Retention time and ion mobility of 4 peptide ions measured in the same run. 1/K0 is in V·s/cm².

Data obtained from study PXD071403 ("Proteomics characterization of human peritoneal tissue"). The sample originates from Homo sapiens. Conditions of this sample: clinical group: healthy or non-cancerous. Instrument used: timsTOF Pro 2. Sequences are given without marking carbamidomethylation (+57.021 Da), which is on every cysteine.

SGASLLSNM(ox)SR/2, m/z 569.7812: 17.4 min, 1/K0 0.824
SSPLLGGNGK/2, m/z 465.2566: 14.6 min, 1/K0 0.745
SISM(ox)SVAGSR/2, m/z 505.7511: 9.2 min, 1/K0 0.781
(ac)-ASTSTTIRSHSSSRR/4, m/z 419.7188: 5.9 min, 1/K0 0.674